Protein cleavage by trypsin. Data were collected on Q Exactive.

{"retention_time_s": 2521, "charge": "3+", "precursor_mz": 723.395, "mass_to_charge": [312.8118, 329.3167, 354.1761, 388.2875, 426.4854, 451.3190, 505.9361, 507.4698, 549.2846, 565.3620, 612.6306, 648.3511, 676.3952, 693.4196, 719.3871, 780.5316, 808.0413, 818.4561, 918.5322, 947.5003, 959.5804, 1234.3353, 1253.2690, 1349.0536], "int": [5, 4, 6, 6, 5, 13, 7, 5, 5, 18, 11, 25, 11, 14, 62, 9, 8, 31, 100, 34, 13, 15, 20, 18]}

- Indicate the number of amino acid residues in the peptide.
  14 residues in total.

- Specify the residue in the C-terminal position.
  K (lysine).

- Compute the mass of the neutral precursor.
  With 1.00728 as the proton mass, (m/z − 1.00728) × 3 = 2167.163 Da.

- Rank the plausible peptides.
  (+304.21)-DEVAVETTTPQQNK(+304.21)
Estimated probability: 0.99

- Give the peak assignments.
  internal-PQQ = 354.1761, y1+ = 451.3190, b2+ = 549.2846, y2+ = 565.3620, b3+ = 648.3511, y3-NH3+ = 676.3952, y3+ = 693.4196, b4+ = 719.3871, b5+ = 818.4561, y5+ = 918.5322, b6+ = 947.5003

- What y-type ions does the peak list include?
  y1, y2, y3 and y5.